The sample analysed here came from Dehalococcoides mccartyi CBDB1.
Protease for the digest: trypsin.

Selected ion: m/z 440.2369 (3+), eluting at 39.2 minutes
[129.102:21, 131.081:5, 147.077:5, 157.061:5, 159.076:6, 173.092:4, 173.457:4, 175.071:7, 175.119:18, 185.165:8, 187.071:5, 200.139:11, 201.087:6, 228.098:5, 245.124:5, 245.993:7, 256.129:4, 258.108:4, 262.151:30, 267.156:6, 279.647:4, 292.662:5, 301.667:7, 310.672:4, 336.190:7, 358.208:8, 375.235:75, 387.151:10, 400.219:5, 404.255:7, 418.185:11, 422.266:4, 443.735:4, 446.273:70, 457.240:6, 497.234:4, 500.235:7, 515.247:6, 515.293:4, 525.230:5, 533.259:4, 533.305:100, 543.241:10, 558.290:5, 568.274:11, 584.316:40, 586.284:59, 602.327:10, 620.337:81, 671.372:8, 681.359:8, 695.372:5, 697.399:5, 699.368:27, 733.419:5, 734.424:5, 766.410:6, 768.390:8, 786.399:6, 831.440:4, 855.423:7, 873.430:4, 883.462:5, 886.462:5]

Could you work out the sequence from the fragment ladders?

Precursor: m/z 440.2369; charge: 3+; neutral mass: 1317.689 Da.

y ions: C-terminus first, starting mass water plus a proton (19.018):
y1 175.119: +156.101 = R
y2 262.151: +87.032 = S
y3 375.235: +113.084 = L/I
y4 446.273: +71.038 = A
y5 533.305: +87.032 = S
y6 620.337: +87.032 = S
y7 733.419: +113.082 = L/I
Remainder from the last y ion to MH+: 585.28 = an unresolved gap

In the b series, reading runs from the N-terminus and begins at a proton (1.007):
b2 200.139: +199.132 = maybe A + K; order not shown
b4 400.219: +200.080 = maybe A + E; order not shown
b5 457.240: +57.021 = G
b6 586.284: +129.044 = E
b7 699.368: +113.084 = L/I
b8 786.399: +87.031 = S
b9 873.430: +87.031 = S

What the steps support is [199.132][200.080]GELSSALSR; they leave the rest open. L is written for L/I.

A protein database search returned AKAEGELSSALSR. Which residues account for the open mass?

199.132 Da is AK, whose residues add up to 199.132.
200.080 Da is AE, whose residues add up to 200.080.
Calculated mass 1317.689 Da; observed 1317.689 Da.

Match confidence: near certain
Fragment annotation: {"y5": 533.305, "y6": 620.337, "y3": 375.235, "y4": 446.273, "b6": 586.284, "y2": 262.151, "b7": 699.368, "y1": 175.119, "b6-H2O": 568.274, "b2": 200.139, "int(AEGE)": 387.151, "y6-H2O": 602.327, "y3-NH3": 358.208, "b8-H2O": 768.390, "b7-H2O": 681.359, "a7": 671.372, "b9-H2O": 855.423, "y6-H2O^2+": 301.667, "int(SS)": 175.071, "int(AE)": 201.087, "int(SA)": 159.076, "b5": 457.240, "y5^2+": 267.156, "b8": 786.399, "int(EG)": 187.071, "y7": 733.419, "b4": 400.219, "int(SS-H2O)": 157.061, "int(SS-CO)": 147.077, "int(SA-CO)": 131.081, "y2-NH3": 245.124, "a6": 558.290, "y5-H2O": 515.293, "b9": 873.430, "int(AE-CO)": 173.092, "int(AEG)": 258.108, "y6^2+": 310.672}